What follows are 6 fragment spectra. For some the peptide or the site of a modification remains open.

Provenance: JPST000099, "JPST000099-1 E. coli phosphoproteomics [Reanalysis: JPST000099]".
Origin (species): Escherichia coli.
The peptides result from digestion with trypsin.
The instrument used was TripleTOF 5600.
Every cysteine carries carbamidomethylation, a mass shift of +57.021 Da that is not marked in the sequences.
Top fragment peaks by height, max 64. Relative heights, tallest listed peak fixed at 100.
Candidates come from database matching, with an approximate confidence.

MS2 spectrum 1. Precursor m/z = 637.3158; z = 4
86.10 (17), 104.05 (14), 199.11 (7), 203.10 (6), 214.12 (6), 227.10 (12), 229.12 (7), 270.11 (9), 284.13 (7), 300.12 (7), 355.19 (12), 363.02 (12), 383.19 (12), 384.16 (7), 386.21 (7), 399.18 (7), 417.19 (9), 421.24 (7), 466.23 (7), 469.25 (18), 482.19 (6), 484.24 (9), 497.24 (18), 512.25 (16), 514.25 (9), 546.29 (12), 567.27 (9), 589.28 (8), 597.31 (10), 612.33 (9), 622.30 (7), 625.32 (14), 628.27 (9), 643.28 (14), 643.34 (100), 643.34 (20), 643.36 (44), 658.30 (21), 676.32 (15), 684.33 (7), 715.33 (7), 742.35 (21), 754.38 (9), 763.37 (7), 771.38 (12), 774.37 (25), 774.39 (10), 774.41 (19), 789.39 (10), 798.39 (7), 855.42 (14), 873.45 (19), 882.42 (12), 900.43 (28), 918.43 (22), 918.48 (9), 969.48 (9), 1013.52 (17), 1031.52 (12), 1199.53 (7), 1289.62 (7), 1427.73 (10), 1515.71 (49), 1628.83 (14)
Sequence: TTDVTGTIELPEGVEMVMPGDNIK
Match confidence: secure
Intensity explained: 47%
Cleavages seen: 12 of 23
Protein match: Elongation factor Tu (tufA, P0A6N3)
Observed mass: 2545.234 Da
Fragment assignments: y5 at 546.29, y6 at 643.34, y7 at 774.37, y8 at 873.45, y10++ at 567.27, y12 at 1289.62, y14 at 1515.71, y15 at 1628.83, b2 at 203.10, b4 at 417.19, b7 at 676.32, b8 at 789.39, b9 at 918.43, b10 at 1031.52, y6-H2O at 625.32, y8-H2O at 855.42, b3-H2O at 300.12, b7-H2O at 658.30, b8-H2O at 771.38, b9-H2O at 900.43, b10-H2O at 1013.52, int PE at 227.10, int PGD at 270.11, int PGDNI at 497.24, int PEGVEM at 643.28, imm L/I at 86.10, imm M at 104.05

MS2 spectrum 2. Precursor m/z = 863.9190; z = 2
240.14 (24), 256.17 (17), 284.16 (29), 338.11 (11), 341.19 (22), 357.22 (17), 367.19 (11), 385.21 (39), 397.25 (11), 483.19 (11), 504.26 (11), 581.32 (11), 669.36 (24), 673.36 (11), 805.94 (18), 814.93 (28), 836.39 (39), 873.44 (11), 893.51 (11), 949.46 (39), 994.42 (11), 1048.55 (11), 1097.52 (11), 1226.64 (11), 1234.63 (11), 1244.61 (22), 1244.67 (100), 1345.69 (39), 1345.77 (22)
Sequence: S[+79.9663]TLTPVVISNMDEIK
Match confidence: favoured
Competing matches: ST[+79.9663]LTPVVISNMDEIK (outside chance)
These differ only in where the modification sits.
Protein match: PTS system glucose-specific EIIA component (crr, P69783)
Observed mass: 1725.823 Da
Fragment assignments (top candidate): y4 at 504.26, y7 at 836.39, y8 at 949.46, y9 at 1048.55, y11 at 1244.67, y12 at 1345.69, y12++ at 673.36, b4 at 483.19, y11-H2O at 1226.64, b3-H3PO4 at 284.16, b4-H3PO4 at 385.21, b6-H3PO4 at 581.32, b8-H2O at 873.44, prec-H3PO4++ at 814.93

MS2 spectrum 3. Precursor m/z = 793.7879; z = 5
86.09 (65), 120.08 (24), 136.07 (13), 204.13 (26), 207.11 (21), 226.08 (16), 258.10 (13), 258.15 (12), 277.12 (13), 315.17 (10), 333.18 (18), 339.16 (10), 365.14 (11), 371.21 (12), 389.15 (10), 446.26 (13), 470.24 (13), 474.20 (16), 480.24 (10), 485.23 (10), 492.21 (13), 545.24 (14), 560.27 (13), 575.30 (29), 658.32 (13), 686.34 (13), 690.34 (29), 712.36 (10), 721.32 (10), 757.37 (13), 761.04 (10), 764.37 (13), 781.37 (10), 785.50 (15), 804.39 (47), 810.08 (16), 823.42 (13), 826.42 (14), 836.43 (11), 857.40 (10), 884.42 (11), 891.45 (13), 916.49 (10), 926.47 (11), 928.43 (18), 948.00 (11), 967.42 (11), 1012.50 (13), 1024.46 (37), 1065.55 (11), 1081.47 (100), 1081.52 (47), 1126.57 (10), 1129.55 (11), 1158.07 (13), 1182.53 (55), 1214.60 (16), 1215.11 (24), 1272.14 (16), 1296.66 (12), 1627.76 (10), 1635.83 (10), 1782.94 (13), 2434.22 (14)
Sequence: IGSFEAALLAYVDRDHAPLMQEINQTGGYNDEIEGK
Match confidence: probable
Intensity explained: 43%
Cleavages seen: 11 of 35
Protein match: ATP synthase subunit alpha (atpA, P0ABB2)
Observed mass: 3963.903 Da
Fragment assignments: y2 at 204.13, y3 at 333.18, y4 at 446.26, y5 at 575.30, y6 at 690.34, y8 at 967.42, y9 at 1024.46, y10 at 1081.47, y11 at 1182.53, b3 at 258.15, b22++ at 1214.60, b22+++ at 810.08, y3-H2O at 315.17, b7-H2O at 658.32, int FE at 277.12, int MQE at 389.15, int PLMQ at 470.24, imm L/I at 86.09, imm Y at 136.07

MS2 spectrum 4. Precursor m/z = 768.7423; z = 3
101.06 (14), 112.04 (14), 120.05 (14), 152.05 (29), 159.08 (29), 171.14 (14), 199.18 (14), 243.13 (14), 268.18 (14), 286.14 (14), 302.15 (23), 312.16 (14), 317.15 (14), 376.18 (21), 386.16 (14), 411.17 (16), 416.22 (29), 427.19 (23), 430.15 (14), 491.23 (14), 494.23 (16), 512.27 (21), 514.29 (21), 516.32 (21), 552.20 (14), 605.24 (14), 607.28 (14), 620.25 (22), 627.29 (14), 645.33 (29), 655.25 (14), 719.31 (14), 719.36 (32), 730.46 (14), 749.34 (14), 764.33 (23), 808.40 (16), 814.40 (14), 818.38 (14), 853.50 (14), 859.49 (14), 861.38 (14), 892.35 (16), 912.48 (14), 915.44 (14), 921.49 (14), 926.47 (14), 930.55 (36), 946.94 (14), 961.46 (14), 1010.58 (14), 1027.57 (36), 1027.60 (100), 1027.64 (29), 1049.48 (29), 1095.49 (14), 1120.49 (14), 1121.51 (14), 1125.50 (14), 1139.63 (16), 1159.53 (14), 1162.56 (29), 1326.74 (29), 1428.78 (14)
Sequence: STQVYGQDVWLPAETLDLIR
Match confidence: probable
Intensity explained: 18%
Cleavages seen: 8 of 19
Protein match: Isocitrate dehydrogenase [NADP] (icd, P08200)
Observed mass: 2303.205 Da
Fragment assignments: y4 at 516.32, y6 at 730.46, y7 at 859.49, y8 at 930.55, y9 at 1027.57, y9++ at 514.29, y11 at 1326.74, b3 at 317.15, b4 at 416.22, b8-H2O at 861.38

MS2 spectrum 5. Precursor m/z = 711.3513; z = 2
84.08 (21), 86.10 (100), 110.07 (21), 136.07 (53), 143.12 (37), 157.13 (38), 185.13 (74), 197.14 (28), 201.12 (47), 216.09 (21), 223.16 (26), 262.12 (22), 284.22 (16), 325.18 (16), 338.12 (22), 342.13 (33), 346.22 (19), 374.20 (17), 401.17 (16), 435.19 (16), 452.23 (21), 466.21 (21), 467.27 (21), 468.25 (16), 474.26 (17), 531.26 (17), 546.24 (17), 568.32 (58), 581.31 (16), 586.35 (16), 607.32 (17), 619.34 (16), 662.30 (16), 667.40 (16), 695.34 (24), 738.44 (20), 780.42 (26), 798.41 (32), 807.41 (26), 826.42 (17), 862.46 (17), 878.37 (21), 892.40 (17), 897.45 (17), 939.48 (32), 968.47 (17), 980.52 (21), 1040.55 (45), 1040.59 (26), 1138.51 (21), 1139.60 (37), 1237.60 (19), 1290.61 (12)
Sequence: IAVTNLRT[+79.9663]PDEI
Match confidence: probable
Intensity explained: 30%
Cleavages seen: 3 of 11
Protein match: NADH-quinone oxidoreductase subunit B (nuoB, P0AFC9)
Observed mass: 1420.688 Da
Fragment assignments: y9 at 1138.51, y10 at 1237.60, b2 at 185.13, b11 at 1290.61, y8-H3PO4 at 939.48, y9-H3PO4 at 1040.55, y10-H3PO4 at 1139.60, a2 at 157.13, int PDE at 342.13, imm L/I at 86.10

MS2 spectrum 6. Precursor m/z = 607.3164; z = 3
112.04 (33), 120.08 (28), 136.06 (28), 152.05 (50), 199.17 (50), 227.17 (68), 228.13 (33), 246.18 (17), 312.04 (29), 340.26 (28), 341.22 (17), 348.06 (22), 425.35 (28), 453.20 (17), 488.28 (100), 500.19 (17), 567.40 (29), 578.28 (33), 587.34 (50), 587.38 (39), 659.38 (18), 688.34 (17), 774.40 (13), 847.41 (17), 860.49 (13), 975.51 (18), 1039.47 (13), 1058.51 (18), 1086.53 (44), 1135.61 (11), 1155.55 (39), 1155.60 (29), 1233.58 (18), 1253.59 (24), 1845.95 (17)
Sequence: ILLINPTDS[+79.9663]DAVGNAVK
Match confidence: uncertain
Competing matches: ILLINPT[+79.9663]DSDAVGNAVK (outside chance)
These differ only in where the modification sits.
Protein match: Ribose import binding protein RbsB (rbsB, P02925)
Observed mass: 1818.927 Da
Fragment assignments (top candidate): y2 at 246.18, y5 at 488.28, b2 at 227.17, b3 at 340.26, b11 at 1233.58, y11-H3PO4 at 1058.51, y12-H3PO4 at 1155.55, y12-H3PO4++ at 578.28, b11-H3PO4 at 1135.61, int AVG at 228.13